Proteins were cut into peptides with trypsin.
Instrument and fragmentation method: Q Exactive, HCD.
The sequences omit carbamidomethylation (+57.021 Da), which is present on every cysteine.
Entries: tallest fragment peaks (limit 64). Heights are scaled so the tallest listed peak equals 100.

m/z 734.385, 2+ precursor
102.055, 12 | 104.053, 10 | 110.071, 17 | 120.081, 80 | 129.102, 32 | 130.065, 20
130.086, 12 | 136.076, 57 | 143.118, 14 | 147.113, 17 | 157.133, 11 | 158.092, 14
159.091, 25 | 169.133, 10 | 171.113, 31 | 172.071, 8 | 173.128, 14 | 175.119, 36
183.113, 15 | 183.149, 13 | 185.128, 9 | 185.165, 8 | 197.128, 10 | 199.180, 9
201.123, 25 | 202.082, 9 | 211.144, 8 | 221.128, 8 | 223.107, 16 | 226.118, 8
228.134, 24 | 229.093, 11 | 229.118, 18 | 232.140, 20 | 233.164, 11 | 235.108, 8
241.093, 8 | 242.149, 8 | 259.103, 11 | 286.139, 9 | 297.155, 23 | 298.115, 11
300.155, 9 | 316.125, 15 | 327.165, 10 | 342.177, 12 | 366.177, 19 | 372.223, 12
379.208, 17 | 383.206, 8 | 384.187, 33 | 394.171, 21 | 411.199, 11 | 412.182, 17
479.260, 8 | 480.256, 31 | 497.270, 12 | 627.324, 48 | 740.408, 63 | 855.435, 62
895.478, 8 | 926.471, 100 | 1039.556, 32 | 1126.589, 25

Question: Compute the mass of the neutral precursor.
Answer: First m/z − 1.00728, then × 2: 1466.755 Da.

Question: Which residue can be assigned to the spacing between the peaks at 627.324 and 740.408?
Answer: A gap of 113.084 fits leucine or isoleucine (L/I), residue mass 113.084.

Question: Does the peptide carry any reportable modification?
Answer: Modifications to report: none.

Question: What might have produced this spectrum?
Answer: LGGNSLADIFTFGR
How sure: 0.99

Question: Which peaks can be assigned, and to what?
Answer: Imm-F (120.081), a2 (143.118), LA-CO internal (157.133), y1-NH3 (158.092), b2 (171.113), GN internal (172.071), SL-CO internal (173.128), y1 (175.119), SL-H2O internal (183.113), LA internal (185.128), SL internal (201.123), NS internal (202.082), b3 (228.134), GGN internal (229.093), DI internal (229.118), y2 (232.140), GNS-H2O internal (241.093), GNS internal (259.103), LAD internal (300.155), GGNS internal (316.125), b4 (342.177), y3 (379.208), b5-H2O (411.199), b5-NH3 (412.182), y4 (480.256), y5 (627.324), y6 (740.408), y7 (855.435), y8 (926.471), y9 (1039.556), y10 (1126.589)

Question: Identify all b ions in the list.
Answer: b2, b3 and b4.

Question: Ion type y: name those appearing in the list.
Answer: y1, y2, y3, y4, y5, y6, y7, y8, y9 and y10.

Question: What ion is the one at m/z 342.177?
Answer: Peak at m/z 342.177, assigned b4: the first 4 residues (LGGN), charge 1+.